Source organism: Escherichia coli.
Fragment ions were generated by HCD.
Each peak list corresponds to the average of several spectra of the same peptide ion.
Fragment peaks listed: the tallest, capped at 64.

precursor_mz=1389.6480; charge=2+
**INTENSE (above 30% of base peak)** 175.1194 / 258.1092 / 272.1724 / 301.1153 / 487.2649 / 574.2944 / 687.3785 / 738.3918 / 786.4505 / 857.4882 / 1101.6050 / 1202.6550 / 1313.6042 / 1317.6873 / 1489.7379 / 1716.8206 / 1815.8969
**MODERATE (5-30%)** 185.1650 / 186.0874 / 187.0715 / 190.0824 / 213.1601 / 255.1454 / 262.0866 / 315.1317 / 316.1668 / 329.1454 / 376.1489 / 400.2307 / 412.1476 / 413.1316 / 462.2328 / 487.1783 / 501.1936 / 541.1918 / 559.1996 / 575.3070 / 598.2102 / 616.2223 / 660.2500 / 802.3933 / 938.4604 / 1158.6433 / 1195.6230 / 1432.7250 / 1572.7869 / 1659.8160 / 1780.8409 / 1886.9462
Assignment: VLGEN(+0.98)GQEAVGSM(+15.99)GDDTPFAVLSSQPR
Certainty: very strong, 99%
Mods: deamidation on N5 and oxidation on M13; Matched intensity: 74%; Bonds covered: 15 of 26; Protein: Glutamate synthase [NADPH] large chain (gltB, P09831); Residues: 474-500; Taxon: Escherichia coli; Residues the ladder does not order: V1-L2, G3-V10, G11-M13, P18-F19
Fragment matches:
175.1194  y1
185.1650  a2
186.0874  int(GQ)
187.0715  int(GE)
213.1601  b2
255.1454  y2-NH3
258.1092  int(QE)
272.1724  y2
301.1153  int(N(+0.98)GQ)
315.1317  int(GQE)
316.1668  int(PFA)
329.1454  int(QEA)
400.2307  y3
487.2649  y4
574.2944  y5
575.3070  y5 isotope
687.3785  y6
786.4505  y7
857.4882  y8
1101.6050  y10
1202.6550  y11
1317.6873  y12
1432.7250  y13
1489.7379  y14
1572.7869  y15-CH4SO
1659.8160  y16-CH4SO
1716.8206  y17-CH4SO
1780.8409  y17
1815.8969  y18-CH4SO
1886.9462  y19-CH4SO